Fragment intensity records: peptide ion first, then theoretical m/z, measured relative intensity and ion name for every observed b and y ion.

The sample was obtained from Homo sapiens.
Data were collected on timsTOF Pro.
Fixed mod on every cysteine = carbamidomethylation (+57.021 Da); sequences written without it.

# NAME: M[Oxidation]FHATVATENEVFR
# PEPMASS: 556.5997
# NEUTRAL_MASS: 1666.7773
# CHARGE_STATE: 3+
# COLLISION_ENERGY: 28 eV
# m/z | Rel. Int. | assignment
322.187 | 97 | y_2
550.298 | 100 | y_4
604.255 | 65 | b_5
664.341 | 49 | y_5
703.323 | 72 | b_6
774.360 | 86 | b_7
793.384 | 72 | y_6
875.408 | 69 | b_8
894.432 | 41 | y_7

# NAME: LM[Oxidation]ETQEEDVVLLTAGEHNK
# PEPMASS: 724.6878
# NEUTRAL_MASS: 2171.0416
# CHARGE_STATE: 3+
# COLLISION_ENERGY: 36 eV
# m/z | Rel. Int. | assignment
584.279 | 47 | y_5
619.276 | 32 | b_5
655.316 | 54 | y_6
748.318 | 45 | b_6
756.363 | 36 | y_7
777.394 | 65 | y_14 2+
869.448 | 34 | y_8
956.454 | 100 | b_17 2+
982.532 | 34 | y_9
992.388 | 45 | b_8
1081.600 | 40 | y_10
1091.456 | 31 | b_9
1190.525 | 6 | b_10

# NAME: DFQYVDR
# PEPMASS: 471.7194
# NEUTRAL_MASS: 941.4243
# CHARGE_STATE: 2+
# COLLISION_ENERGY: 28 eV
# m/z | Rel. Int. | assignment
290.146 | 94 | y_2
389.214 | 51 | y_3
552.278 | 48 | y_4
554.225 | 38 | b_4
653.293 | 25 | b_5
680.336 | 63 | y_5
827.405 | 100 | y_6

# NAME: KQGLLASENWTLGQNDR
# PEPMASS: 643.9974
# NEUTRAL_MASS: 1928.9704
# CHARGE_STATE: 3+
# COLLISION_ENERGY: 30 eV
# m/z | Rel. Int. | assignment
257.161 | 66 | b_2
532.247 | 79 | y_4
589.269 | 100 | y_5
611.388 | 51 | b_6
614.820 | 64 | b_11 2+
660.302 | 63 | y_11 2+
698.420 | 64 | b_7
702.353 | 55 | y_6
803.401 | 86 | y_7
941.505 | 90 | b_9
989.480 | 99 | y_8

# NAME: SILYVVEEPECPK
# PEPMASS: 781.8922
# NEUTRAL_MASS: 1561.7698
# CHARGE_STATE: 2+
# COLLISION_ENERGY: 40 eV
# m/z | Rel. Int. | assignment
314.207 | 100 | b_3
404.196 | 93 | y_3
477.271 | 54 | b_4
576.339 | 68 | b_5
630.292 | 32 | y_5
759.334 | 76 | y_6
888.377 | 69 | y_7
933.493 | 21 | b_8
987.445 | 50 | y_8
1086.514 | 44 | y_9
1249.577 | 46 | y_10

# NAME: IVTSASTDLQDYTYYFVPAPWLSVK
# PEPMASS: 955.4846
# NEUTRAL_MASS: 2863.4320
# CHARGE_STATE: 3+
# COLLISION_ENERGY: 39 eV
# m/z | Rel. Int. | assignment
314.207 | 52 | b_3
365.218 | 26 | y_6 2+
449.263 | 82 | y_8 2+
729.429 | 92 | y_6
897.519 | 54 | y_8
996.588 | 24 | y_9
1131.553 | 100 | b_11
1294.616 | 24 | b_12
1395.664 | 64 | b_13

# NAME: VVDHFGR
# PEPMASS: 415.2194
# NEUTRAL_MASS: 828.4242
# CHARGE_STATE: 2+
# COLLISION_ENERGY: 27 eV
# m/z | Rel. Int. | assignment
379.209 | 66 | y_3
451.230 | 67 | b_4
516.268 | 63 | y_4
631.295 | 83 | y_5
730.363 | 100 | y_6

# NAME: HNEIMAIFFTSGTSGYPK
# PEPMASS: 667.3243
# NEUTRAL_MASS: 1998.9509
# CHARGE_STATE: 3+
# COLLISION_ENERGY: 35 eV
# m/z | Rel. Int. | assignment
244.166 | 41 | y_2
381.152 | 36 | b_3
407.229 | 60 | y_3
449.219 | 40 | y_9 2+
464.250 | 68 | y_4
494.236 | 48 | b_4
551.282 | 19 | y_5
602.795 | 52 | b_10 2+
625.276 | 100 | b_5
652.330 | 31 | y_6
696.313 | 26 | b_6
709.352 | 49 | y_7
796.384 | 13 | y_8
797.372 | 37 | b_15 2+
809.397 | 58 | b_7
810.411 | 36 | y_15 2+
897.431 | 57 | y_9
956.466 | 48 | b_8
1044.500 | 9 | y_10
1191.568 | 47 | y_11
1348.635 | 11 | b_12

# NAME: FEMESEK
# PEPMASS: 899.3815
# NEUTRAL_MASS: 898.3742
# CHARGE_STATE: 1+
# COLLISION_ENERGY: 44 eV
# m/z | Rel. Int. | assignment
363.187 | 96 | y_3
408.159 | 100 | b_3
623.271 | 77 | y_5
624.233 | 60 | b_5
753.276 | 93 | b_6